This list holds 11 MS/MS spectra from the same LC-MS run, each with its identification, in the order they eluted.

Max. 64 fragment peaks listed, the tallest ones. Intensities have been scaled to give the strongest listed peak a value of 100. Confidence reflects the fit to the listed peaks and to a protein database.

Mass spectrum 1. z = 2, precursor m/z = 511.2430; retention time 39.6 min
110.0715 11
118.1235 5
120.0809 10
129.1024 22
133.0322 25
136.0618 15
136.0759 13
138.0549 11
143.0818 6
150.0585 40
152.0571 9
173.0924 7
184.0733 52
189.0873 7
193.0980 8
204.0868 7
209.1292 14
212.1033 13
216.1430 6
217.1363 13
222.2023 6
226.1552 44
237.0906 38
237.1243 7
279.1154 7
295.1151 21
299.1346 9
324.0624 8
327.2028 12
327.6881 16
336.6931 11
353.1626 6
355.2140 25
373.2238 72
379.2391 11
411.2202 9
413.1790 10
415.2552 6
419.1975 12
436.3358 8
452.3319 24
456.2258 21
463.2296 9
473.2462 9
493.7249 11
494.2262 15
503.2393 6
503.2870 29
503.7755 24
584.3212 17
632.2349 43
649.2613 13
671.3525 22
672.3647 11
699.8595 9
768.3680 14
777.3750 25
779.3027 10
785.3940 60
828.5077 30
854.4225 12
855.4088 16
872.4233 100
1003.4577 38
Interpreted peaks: 150.06 is y1 +M, 237.09 is y2 +S, 649.26 is y6, 226.16 is b2 +KP, 373.22 is b3 +F, 584.32 is b5 +PN, 671.35 is b6 +S, 785.39 is b7 +N, 872.42 is b8 +S, 632.23 is y6-NH3, 779.30 is y7-NH3, 209.13 is b2-NH3, 355.21 is b3-H2O, 768.37 is b7-NH3, 854.42 is b8-H2O, 855.41 is b8-NH3, 212.10 is int(PN), 299.13 is int(PNS), 413.18 is int(PNSN), 456.23 is int(PFPN), 120.08 is Imm-F
Putative peptide: KPFPNSNSM (99%)
Modifications: none; Chemical formula: C44H68N12O14S; Precursor mass error: +1.5 ppm; Species: Homo sapiens

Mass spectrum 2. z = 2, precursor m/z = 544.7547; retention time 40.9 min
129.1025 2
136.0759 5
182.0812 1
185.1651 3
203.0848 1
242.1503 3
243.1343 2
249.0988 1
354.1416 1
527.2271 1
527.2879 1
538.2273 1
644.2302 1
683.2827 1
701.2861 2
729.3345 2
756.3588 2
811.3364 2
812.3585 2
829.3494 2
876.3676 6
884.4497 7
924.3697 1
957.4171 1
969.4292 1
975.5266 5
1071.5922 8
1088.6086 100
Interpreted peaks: 354.14 is b3 +EHS, 538.23 is b5 +PS, 701.29 is b6 +Y, 829.35 is b7 +Q, 957.42 is b8 +Q, 242.15 is y2-H2O, 243.13 is y2-NH3, 249.10 is b2-H2O, 683.28 is b6-H2O, 811.34 is b7-H2O, 136.08 is Imm-Y
Putative peptide: EHSPSYQQI (90%)
Modifications: none; Chemical formula: C47H69N13O17; Precursor mass error: +1.3 ppm; Species: Homo sapiens

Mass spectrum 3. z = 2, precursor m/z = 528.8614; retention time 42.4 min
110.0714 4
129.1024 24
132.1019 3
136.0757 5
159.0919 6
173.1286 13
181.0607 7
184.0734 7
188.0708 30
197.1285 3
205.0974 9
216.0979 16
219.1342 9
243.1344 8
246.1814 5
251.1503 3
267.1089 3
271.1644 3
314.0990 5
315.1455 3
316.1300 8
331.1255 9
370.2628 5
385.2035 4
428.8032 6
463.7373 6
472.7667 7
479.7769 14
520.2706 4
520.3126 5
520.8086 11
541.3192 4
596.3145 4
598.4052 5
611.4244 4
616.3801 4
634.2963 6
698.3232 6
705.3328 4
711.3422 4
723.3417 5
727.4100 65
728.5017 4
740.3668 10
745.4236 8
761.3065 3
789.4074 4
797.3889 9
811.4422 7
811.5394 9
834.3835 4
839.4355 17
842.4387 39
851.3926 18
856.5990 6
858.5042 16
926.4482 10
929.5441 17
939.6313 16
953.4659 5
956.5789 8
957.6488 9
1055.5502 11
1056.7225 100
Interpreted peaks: 246.18 is y2 +KV, 728.50 is y6, 856.60 is y7 +K, 428.80 is y7++, 811.54 is b7, 939.63 is b8 +K, 173.13 is a2
Putative peptide: SLKQKILKV (90%)
Modifications: none; Chemical formula: C49H93N13O12; Precursor mass error: +1.5 ppm; Species: Homo sapiens

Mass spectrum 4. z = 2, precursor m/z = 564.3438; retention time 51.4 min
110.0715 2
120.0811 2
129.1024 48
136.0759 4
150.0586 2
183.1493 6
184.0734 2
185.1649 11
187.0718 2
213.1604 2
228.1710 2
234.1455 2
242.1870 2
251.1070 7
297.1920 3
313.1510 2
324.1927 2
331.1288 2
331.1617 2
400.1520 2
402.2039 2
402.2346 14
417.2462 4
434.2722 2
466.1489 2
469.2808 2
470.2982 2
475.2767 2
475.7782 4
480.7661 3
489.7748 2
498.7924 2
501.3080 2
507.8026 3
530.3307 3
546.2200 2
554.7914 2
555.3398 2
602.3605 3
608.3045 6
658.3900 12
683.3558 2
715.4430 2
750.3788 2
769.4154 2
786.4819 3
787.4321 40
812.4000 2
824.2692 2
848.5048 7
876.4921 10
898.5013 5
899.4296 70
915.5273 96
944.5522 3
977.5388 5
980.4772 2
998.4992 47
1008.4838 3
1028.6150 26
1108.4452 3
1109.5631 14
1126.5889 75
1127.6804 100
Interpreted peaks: 417.25 is y3 +REL, 530.33 is y4 +I, 658.39 is y5 +Q, 787.43 is y6 +E, 915.53 is y7 +K, 1028.62 is y8 +L, 213.16 is b2 +VL, 470.30 is b4 +KE, 434.27 is b7++ +QIR, 498.79 is b8++ +E, 769.42 is y6-H2O, 898.50 is y7-NH3, 185.16 is a2, 555.34 is precursor-H2O++, 1127.68 is precursor
Putative peptide: VLKEQIREL (99%)
Modifications: none; Chemical formula: C50H90N14O15; Precursor mass error: +1.8 ppm; Species: Homo sapiens
Probable co-eluting peptide: KVSERYLTM (2+, m/z 563.80): 150.06 is y1, 228.17 is b2, 251.11 is y2, 683.36 is y5, 812.40 is y6, 876.49 is b7, 899.43 is y7, 977.54 is b8, 998.50 is y8

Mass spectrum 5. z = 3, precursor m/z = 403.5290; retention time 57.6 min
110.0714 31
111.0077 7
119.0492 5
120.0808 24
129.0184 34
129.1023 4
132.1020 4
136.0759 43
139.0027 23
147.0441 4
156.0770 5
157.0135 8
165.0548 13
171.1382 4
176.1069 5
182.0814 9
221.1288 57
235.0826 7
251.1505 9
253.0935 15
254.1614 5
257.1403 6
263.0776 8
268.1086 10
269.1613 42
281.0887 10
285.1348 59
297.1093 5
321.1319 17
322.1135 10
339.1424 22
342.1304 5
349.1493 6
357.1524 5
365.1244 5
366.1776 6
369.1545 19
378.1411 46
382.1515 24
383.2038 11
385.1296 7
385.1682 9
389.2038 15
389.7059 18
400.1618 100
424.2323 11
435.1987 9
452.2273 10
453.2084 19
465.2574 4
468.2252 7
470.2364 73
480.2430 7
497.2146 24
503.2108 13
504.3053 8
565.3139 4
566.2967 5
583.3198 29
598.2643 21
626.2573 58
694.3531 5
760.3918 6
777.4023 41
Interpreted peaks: 132.10 is y1 +L, 269.16 is y2 +H, 383.20 is y3 +N, 470.24 is y4 +S, 583.32 is y5 +L, 285.13 is b2 +FH, 400.16 is b3 +D, 497.21 is b4 +P, 626.26 is b5 +E, 251.15 is y2-H2O, 366.18 is y3-NH3, 452.23 is y4-H2O, 453.21 is y4-NH3, 565.31 is y5-H2O, 566.30 is y5-NH3, 694.35 is y6-H2O, 382.15 is b3-H2O, 257.14 is a2, 598.26 is a5, 253.09 is int(HD), 321.13 is int(SNH-H2O), 339.14 is int(SNH), 342.13 is int(DPE), 110.07 is Imm-H, 120.08 is Imm-F
Putative peptide: FHDPELSNHL (99%)
Modifications: none; Chemical formula: C54H77N15O17; Precursor mass error: +2.5 ppm; Species: Homo sapiens

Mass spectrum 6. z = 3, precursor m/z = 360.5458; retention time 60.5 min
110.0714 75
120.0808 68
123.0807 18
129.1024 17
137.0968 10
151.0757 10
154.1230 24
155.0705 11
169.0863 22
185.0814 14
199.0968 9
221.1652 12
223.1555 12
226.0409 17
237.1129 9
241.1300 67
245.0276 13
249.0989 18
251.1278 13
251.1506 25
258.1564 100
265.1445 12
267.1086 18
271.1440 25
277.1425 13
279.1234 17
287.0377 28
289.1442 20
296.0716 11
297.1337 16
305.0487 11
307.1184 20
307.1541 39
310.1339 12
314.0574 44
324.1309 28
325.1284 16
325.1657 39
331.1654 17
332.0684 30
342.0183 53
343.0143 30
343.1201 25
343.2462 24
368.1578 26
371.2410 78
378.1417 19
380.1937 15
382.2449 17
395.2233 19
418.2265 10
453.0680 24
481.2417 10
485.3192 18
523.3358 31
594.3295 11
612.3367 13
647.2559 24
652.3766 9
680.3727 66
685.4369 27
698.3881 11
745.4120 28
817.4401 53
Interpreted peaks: 382.24 is y3 +HLL, 612.34 is y5 +TE, 258.16 is b2 +TR, 371.24 is b3 +I, 698.39 is b6 +PTE, 418.23 is b7++ +H, 594.33 is y5-H2O, 241.13 is b2-NH3, 680.37 is b6-H2O, 817.44 is b7-H2O, 343.25 is a3, 368.16 is int(TEH), 380.19 is int(EHL), 481.24 is int(TEHL), 110.07 is Imm-H
Putative peptide: TRIPTEHLL (99%)
Modifications: none; Chemical formula: C48H82N14O14; Precursor mass error: +1.9 ppm; Species: Homo sapiens

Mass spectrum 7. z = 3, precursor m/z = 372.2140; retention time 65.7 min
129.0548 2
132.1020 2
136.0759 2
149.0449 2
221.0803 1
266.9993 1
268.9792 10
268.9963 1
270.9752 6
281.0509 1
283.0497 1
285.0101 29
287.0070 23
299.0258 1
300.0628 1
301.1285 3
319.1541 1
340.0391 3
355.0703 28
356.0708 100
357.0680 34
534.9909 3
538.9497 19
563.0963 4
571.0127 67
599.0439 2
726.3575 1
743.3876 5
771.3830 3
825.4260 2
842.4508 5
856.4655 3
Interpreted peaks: 132.10 is y1 +L, 301.13 is b2 +YH, 771.38 is b6, 743.39 is a6, 136.08 is Imm-Y
Putative peptide: YHDKNIVLL (90%)
Modifications: none; Chemical formula: C52H83N13O14; Precursor mass error: +1.7 ppm; Species: Homo sapiens

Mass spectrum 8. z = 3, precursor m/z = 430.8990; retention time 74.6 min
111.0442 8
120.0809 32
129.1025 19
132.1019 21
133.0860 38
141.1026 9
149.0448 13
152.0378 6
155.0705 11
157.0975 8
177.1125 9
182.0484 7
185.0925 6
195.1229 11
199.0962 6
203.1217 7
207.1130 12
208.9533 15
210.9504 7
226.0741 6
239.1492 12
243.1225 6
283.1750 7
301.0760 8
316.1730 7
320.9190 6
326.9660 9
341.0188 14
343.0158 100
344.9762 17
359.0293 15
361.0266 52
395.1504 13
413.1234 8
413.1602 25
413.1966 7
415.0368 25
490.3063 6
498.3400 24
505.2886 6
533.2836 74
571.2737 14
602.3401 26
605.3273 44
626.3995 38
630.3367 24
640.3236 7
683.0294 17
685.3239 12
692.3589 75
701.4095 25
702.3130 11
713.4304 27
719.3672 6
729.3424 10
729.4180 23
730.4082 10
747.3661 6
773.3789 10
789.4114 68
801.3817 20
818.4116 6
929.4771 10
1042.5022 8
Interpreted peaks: 132.10 is y1 +L, 490.31 is y4 +KMV, 157.10 is b3++ +KPS, 571.27 is b5 +EE, 702.31 is b6 +M, 801.38 is b7 +V, 929.48 is b8 +K, 1042.50 is b9-H2O
Putative peptide: KPSEEMVKMVL (90%)
Modifications: none; Chemical formula: C56H99N13O17S2; Precursor mass error: +2.2 ppm; Species: Homo sapiens

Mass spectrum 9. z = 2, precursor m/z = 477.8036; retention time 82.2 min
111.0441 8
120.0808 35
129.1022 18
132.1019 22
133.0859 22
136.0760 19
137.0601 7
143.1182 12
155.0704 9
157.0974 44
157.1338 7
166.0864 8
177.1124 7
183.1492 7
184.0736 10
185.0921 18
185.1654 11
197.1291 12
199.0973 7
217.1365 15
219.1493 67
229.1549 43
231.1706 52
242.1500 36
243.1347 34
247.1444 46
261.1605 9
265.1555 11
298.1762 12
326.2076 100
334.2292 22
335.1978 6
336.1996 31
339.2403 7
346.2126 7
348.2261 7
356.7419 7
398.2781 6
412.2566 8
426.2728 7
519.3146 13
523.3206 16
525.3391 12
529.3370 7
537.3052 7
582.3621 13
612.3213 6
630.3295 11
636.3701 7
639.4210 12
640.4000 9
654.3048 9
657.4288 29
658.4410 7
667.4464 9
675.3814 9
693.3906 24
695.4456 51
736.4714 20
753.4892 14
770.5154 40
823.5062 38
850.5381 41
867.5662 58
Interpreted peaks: 132.10 is y1 +L, 529.34 is y5, 657.43 is y6 +K, 770.52 is y7 +L, 867.57 is y8 +P, 185.09 is b2 +SP, 298.18 is b3 +L, 426.27 is b4 +K, 525.34 is b5 +V, 582.36 is b6 +G, 695.45 is b7 +I, 348.23 is b7++, 823.51 is b8 +Q, 412.26 is b8++, 242.15 is y2-H2O, 243.13 is y2-NH3, 640.40 is y6-NH3, 753.49 is y7-NH3, 850.54 is y8-NH3, 157.10 is a2, 398.28 is a4, 667.45 is a7, 339.24 is int(PLK)
Putative peptide: SPLKVGIQL (99%)
Modifications: none; Chemical formula: C44H79N11O12; Precursor mass error: +1.8 ppm; Species: Homo sapiens

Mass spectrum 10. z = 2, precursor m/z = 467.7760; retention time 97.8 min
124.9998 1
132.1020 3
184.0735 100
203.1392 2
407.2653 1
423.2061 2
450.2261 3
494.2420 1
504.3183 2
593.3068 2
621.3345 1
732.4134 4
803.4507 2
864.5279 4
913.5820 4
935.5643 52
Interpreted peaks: 132.10 is y1 +I, 203.14 is y2 +A, 407.27 is b4, 504.32 is b5 +P, 732.41 is b7 +PM, 803.45 is b8 +A
Putative peptide: VPLPPPMAI (90%)
Modifications: none; Chemical formula: C45H75N9O10S; Precursor mass error: +1.8 ppm; Species: Homo sapiens

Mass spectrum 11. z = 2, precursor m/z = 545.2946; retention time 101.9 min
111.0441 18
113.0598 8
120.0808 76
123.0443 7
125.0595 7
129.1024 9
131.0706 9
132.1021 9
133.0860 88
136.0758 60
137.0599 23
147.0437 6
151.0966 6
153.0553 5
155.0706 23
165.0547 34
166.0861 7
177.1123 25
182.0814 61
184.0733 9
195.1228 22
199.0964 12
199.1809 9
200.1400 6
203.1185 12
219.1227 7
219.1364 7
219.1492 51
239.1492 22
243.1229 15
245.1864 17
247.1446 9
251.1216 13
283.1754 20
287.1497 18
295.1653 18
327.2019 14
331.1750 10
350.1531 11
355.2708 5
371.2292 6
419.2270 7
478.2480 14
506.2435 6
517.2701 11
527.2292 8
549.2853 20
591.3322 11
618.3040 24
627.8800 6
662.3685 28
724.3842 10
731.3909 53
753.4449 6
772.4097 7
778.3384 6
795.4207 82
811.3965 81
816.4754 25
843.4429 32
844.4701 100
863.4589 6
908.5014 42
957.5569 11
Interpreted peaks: 182.08 is y1 +Y, 295.17 is y2 +L, 772.41 is y6, 843.44 is y7 +A, 247.14 is b2 +FV, 724.38 is b6, 795.42 is b7 +A, 908.50 is b8 +L, 219.15 is a2, 350.15 is int(FMA), 478.25 is int(AKFM), 120.08 is Imm-F, 136.08 is Imm-Y
Putative peptide: FVAKFMALY (99%)
Modifications: none; Chemical formula: C55H80N10O11S; Precursor mass error: +1.6 ppm; Species: Homo sapiens

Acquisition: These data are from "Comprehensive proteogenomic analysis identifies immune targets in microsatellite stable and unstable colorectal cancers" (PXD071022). The specimen is from Homo sapiens. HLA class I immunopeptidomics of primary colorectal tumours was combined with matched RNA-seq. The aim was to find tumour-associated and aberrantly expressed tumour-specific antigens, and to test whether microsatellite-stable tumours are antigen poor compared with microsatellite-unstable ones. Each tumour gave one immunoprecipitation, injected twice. Recorded for this sample: material: primary tumor tissue (colon); clinical group: colorectal adenocarcinoma; extract: HLA class I peptides (W6/32 immunoprecipitation). Data were acquired on peptides that had not been treated with a protease. Measurements were performed with Orbitrap Ascend as the instrument.